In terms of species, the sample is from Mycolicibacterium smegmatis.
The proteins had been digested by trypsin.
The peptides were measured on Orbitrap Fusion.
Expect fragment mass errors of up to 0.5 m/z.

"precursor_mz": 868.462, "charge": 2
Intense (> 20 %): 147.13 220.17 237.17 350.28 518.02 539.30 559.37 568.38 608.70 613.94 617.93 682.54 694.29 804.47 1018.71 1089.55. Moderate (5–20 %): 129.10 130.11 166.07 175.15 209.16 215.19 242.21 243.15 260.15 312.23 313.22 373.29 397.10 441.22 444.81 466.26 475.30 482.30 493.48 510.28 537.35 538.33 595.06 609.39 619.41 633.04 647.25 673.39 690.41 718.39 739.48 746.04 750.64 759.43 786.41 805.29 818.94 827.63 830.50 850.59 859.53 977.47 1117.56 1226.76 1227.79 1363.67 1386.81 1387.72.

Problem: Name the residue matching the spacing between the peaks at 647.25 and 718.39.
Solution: A residue mass of 71.04, that of alanine (A), matches the observed gap of 71.14.

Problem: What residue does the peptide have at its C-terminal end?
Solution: K (lysine).

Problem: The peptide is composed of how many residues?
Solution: The peptide has 16 residues.

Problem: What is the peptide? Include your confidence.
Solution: VHIC(cam)HASTAGTVELLK
Confidence: firm

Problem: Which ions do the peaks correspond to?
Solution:
ion	m/z
y_1	147.13
y_2	260.15
y_3	373.29
y_7	759.43
y_8	830.50
y_9²⁺	466.26
y_10	1018.71
y_11	1089.55
y_12	1226.76
y_12²⁺	613.94
y_13	1386.81
y_14²⁺	750.64
y_15²⁺	818.94
b_2	237.17
b_3	350.28
b_4	510.28
b_5	647.25
b_6	718.39
b_9	977.47
b_13	1363.67
b_13²⁺	682.54
y_1-H2O	129.10
y_2-H2O	242.21
b_11-H2O	1117.56
b_11-H2O²⁺	559.37
a_2	209.16
a_4	482.30
a_5	619.41
a_6	690.41
precursor-H2O²⁺	859.53
y_12 iso1	1227.79
y_13 iso1	1387.72